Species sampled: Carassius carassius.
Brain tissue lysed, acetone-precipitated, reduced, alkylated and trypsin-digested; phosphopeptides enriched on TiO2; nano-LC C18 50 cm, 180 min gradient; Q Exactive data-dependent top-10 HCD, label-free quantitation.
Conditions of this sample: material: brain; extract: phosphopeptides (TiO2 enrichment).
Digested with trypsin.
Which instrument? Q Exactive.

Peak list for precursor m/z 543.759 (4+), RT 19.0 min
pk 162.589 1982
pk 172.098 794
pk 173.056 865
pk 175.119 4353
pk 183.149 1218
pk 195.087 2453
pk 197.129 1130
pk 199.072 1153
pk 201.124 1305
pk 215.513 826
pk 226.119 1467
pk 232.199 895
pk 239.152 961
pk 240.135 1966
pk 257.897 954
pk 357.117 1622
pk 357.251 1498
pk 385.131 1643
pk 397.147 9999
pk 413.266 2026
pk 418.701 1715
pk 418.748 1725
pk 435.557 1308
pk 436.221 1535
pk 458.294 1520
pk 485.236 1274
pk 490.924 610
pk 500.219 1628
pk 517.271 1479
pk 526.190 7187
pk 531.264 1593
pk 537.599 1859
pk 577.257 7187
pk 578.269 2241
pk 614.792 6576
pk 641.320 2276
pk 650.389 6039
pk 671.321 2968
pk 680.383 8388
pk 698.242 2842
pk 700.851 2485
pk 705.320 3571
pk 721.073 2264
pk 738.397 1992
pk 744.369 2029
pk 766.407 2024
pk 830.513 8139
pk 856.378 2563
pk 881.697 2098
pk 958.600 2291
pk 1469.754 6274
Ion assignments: 357.251: y3+, 458.294: y4+, 830.513: y7+, 958.600: y8+, 680.383: y12++, 766.407: y14++, 195.087: b2+, 397.147: b4+, 526.190: b5+, 698.242: b7+
Leading candidate: HGSDEDGDGSEQKPFKTPLK, very strong
Calculated mass: 2171.0131 Da | Share of listed intensity explained: 34% | Bonds covered: 10 of 19 | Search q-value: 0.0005 | Neutral mass: 2171.007 Da | Stretches of unproven order: H1-G2, S3-D4, G9-Q12, P14-K16, P18-K20